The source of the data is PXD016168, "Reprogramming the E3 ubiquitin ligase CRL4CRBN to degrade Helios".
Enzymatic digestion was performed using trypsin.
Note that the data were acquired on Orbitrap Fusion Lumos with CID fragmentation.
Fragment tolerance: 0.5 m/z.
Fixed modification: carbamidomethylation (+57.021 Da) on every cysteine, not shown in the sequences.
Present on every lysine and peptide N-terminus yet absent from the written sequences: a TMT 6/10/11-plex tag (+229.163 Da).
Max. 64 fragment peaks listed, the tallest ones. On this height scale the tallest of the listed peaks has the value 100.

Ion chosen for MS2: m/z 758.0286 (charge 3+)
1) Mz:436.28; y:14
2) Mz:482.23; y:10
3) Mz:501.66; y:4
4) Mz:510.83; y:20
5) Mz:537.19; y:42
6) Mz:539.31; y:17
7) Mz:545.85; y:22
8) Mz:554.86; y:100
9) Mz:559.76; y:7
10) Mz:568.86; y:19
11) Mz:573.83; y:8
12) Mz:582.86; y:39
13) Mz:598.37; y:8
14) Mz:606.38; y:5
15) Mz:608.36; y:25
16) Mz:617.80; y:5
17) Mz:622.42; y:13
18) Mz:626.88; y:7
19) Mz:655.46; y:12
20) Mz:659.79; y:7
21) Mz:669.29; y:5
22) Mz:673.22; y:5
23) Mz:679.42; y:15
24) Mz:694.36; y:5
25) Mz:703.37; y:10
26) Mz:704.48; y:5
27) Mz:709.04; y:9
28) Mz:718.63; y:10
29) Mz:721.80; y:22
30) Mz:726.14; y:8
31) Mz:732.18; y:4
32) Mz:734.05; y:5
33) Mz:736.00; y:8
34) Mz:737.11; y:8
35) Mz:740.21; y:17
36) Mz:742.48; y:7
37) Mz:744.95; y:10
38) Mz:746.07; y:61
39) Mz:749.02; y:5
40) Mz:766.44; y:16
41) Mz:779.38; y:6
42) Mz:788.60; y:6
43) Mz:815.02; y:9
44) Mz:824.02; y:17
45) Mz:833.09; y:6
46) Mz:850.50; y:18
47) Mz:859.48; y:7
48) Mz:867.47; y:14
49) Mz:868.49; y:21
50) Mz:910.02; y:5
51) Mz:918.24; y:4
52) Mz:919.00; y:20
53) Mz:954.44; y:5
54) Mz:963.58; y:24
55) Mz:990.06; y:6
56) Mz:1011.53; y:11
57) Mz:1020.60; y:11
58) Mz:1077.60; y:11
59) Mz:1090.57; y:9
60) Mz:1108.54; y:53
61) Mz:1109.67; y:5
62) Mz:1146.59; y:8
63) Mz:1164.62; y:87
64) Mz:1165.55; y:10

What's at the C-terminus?
Arginine (R).

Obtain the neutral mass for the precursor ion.
Evaluating 3 × (m/z − 1.00728) gives 2271.064 Da.

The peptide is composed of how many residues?
20 residues in total.

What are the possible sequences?
NVYDELGGSPGSTSAATCTR
Match confidence: 99%

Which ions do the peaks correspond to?
436.28 → y(3)
537.19 → y(4)
545.85 → y(11)-H2O 2+
554.86 → y(11) 2+
582.86 → b(9) 2+
598.37 → y(12) 2+
606.38 → b(3)
608.36 → y(5)
617.80 → y(13)-H2O 2+
622.42 → b(10)-H2O 2+
626.88 → y(13) 2+
655.46 → y(14) 2+
679.42 → y(6)
694.36 → b(12)-H2O 2+
744.95 → b(13)-H2O 2+
766.44 → y(7)
788.60 → b(14)-H2O 2+
824.02 → b(15)-H2O 2+
833.09 → b(15) 2+
850.50 → b(5)
859.48 → b(16)-H2O 2+
867.47 → y(8)
868.49 → b(16) 2+
910.02 → b(17)-H2O 2+
919.00 → b(17) 2+
954.44 → y(9)
963.58 → b(6)
990.06 → b(18)-H2O 2+
1011.53 → y(10)
1020.60 → b(7)
1077.60 → b(8)
1090.57 → y(11)-H2O
1108.54 → y(11)
1109.67 → y(11) isotope
1146.59 → b(9)-H2O
1164.62 → b(9)
1165.55 → b(9) isotope

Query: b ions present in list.
b3, b5, b6, b7, b8, b9, b15, b16 and b17.

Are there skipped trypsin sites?
Missed cleavages: none.

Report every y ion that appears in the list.
y3, y4, y5, y6, y7, y8, y9, y10, y11, y12, y13 and y14.